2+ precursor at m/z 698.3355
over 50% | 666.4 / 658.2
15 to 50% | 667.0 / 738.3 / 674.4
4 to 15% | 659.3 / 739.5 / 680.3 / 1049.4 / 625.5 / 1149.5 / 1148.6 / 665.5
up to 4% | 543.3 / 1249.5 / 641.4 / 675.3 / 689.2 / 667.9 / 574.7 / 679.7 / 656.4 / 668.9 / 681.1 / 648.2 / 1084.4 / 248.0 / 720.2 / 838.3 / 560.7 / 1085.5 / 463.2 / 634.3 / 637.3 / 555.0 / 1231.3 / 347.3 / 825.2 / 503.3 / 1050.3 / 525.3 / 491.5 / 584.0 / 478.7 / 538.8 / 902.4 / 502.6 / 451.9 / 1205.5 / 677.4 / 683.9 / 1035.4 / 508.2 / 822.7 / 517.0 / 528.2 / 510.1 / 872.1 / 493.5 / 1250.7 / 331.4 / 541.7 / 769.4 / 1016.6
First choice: RQEEDPM[+15.9949]FVTK
Estimated probability: 0.99
Other contenders: n/a
Mods: oxidation on M7; Formula: C59H94N16O21S; Monoisotopic mass: 1394.6500 Da; Precursor error: +4.6 ppm; Matched intensity: 44%; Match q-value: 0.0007; Protein's organism: Trypanosoma brucei; Order taken from the database: R1-E4, M7-F8
Assignments: 248.0 (y2), 641.4 (y5), 738.3 (y6), 543.3 (b4), 658.2 (b5), 1049.4 (b8), 1148.6 (b9), 574.7 (b9(2+)), 1249.5 (b10), 720.2 (y6-H2O), 689.2 (parent-H2O(2+)), 659.3 (b5 M+1), 739.5 (y6 M+1), 1050.3 (b8 M+1), 1250.7 (b10 M+1)

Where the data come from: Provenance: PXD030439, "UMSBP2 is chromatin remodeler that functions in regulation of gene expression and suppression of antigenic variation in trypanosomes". Source organism: Trypanosoma brucei. The study examines whether the Trypanosoma brucei zinc-finger protein UMSBP2 acts as a chromatin remodeler. Proteins binding UMSBP2 were captured from cell lysate on an affinity column carrying UMSBP2, eluted with high salt, separated by SDS-PAGE, and gel bands were identified by LC-MS/MS. Digestion protease: trypsin. Instrument: LTQ Orbitrap (fragmentation by CID). Fragments were measured at unit resolution, so match them within 0.5 m/z.